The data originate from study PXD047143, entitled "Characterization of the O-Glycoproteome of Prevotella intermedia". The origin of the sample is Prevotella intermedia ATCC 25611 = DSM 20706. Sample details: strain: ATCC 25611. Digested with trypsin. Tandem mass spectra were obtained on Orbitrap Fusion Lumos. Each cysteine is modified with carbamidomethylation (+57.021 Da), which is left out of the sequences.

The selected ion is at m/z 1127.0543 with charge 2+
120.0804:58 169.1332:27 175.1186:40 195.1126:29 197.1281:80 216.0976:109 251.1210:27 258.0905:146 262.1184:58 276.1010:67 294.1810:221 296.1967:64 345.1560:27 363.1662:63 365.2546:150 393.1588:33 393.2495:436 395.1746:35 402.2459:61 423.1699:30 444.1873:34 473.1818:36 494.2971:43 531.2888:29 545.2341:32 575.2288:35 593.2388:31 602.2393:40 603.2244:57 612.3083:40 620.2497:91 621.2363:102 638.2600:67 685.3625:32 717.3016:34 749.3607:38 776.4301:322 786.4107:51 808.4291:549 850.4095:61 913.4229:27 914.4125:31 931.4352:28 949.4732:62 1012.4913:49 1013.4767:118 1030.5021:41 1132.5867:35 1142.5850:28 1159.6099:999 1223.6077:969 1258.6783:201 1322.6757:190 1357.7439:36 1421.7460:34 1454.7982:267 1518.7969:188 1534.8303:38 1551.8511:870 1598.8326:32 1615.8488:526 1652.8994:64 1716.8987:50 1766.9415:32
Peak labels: 175.1186 y1, 402.2459 y3, 531.2888 y4, 749.3607 y6, 850.4095 y7, 1013.4767 y8, 1223.6077 y10, 612.3083 y10^2, 1322.6757 y11, 1421.7460 y12, 1518.7969 y13, 1615.8488 y14, 808.4291 y14^2, 1716.8987 y15, 276.1010 b3, 423.1699 b4, 638.2600 b6, 931.4352 b9, 1030.5021 b10, 685.3625 y6-CH4SO, 786.4107 y7-CH4SO, 949.4732 y8-CH4SO, 1159.6099 y10-CH4SO, 1258.6783 y11-CH4SO, 1357.7439 y12-CH4SO, 1454.7982 y13-CH4SO, 1551.8511 y14-CH4SO, 1598.8326 y14-NH3, 776.4301 y14-CH4SO^2, 1652.8994 y15-CH4SO, 1766.9415 y16-CH4SO, 258.0905 b3-H2O, 620.2497 b6-H2O, 621.2363 b6-NH3, 717.3016 b7-H2O, 913.4229 b9-H2O, 914.4125 b9-NH3, 1012.4913 b10-H2O, 395.1746 a4, 169.1332 internal PV-CO, 195.1126 internal PP, 197.1281 internal PV, 216.0976 internal NT, 262.1184 internal FN, 294.1810 internal PPV, 296.1967 internal PVV, 345.1560 internal FNT-H2O, 363.1662 internal FNT, 393.1588 internal MFN, 393.2495 internal PPVV, 120.0804 imm F
Rank 1: GSMFNTPPVVPIYTAM(ox)ENLR
How sure: 99%
Modifications: oxidation on M16
Formula: C100H157N25O30S2
Calculated mass: 2252.0970 Da
Matched intensity: 93%
Backbone bonds with an ion: 14 of 19
Species: Prevotella intermedia